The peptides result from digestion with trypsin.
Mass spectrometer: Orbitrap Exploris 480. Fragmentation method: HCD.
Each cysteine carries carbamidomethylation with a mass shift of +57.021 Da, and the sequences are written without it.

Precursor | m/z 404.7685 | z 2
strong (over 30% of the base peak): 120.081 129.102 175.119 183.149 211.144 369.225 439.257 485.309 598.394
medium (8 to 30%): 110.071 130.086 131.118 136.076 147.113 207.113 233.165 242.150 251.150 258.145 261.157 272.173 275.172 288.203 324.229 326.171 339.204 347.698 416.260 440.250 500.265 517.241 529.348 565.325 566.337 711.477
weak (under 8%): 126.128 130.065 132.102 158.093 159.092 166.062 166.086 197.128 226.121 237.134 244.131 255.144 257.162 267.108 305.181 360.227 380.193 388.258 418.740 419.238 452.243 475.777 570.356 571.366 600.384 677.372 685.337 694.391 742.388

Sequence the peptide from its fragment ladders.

The precursor appears at m/z 404.7685 with charge 2+; its neutral mass is 807.522 Da.

Start at 19.018 (water plus a proton) and follow the y series from the C-terminus:
y1 147.113: +128.095 = K
y2 275.172: +128.059 = Q
y3 388.258: +113.086 = L/I
y4 485.309: +97.051 = P
y5 598.394: +113.085 = L/I
y6 711.477: +113.083 = L/I
Step from the last y ion to MH+: 97.05 = P

b ions in order from the N-terminus, measured from a proton (1.007):
b2 211.144: +210.137 = possibly L/I + P (order not shown)
b3 324.229: +113.085 = L/I

This spectrum was matched to PLIPLQK, which has a computed mass of 807.522 Da. The masses do not tell L from I, so that choice is not read from the ladders.

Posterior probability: 99%
Fragment assignments:
y1-H2O	129.102
y1-NH3	130.086
y1	147.113
a2	183.149
b2	211.144
y2-H2O	257.162
y2-NH3	258.145
y2	275.172
b3	324.229
int PLQ	339.204
y3	388.258
y4	485.309
y5	598.394
y6	711.477